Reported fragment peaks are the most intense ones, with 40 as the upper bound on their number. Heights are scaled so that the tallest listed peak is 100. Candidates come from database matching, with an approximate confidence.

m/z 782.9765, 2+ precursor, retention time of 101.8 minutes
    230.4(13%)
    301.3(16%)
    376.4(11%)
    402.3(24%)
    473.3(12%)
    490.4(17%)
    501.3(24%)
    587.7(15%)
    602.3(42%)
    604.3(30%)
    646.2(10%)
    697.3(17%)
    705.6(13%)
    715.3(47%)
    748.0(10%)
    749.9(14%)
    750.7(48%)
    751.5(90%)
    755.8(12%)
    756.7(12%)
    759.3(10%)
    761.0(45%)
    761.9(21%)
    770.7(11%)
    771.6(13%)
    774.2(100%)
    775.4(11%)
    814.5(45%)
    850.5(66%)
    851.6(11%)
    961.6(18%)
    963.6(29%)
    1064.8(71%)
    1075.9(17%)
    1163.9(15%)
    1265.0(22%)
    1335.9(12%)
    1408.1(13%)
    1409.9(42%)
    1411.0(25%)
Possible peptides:
1. [+229.1629]-ATVTIVFNNK[+229.1629] [high]
Elemental formula: C66[13C]8H123N15[15N]2O19
Calculated mass: 1563.9390 Da
Precursor mass error: -0.4 ppm
Bond coverage: 9 of 9
Protein: Structural maintenance of chromosomes protein (PAPYR_5151, A0ABQ8UIM5)
Measured neutral mass: 1563.938 Da
Order not shown by the fragments: none
Assigned peaks: 301.3 [b1] | 376.4 [y1] | 402.3 [b2] | 473.3 [a3 or y2-NH3] | 490.4 [y2] | 501.3 [b3] | 602.3 [b4] | 604.3 [y3] | 715.3 [b5] | 751.5 [y4] | 774.2 [parent-H2O^2+] | 814.5 [b6] | 850.5 [y5] | 851.6 [y5 M+1] | 961.6 [b7] | 963.6 [y6] | 1064.8 [y7] | 1075.9 [b8] | 1163.9 [y8] | 1265.0 [y9]

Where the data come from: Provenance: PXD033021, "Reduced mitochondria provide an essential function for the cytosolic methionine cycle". The sample material stems from Paratrimastix pyriformis. The sample: material: cells; tmt channels: differential centrifugation subcellular fractions (LOPIT). Protein digestion was performed with trypsin. The instrument was Orbitrap Fusion, and the fragmentation method was CID. Fragment m/z values are accurate only to about 0.5.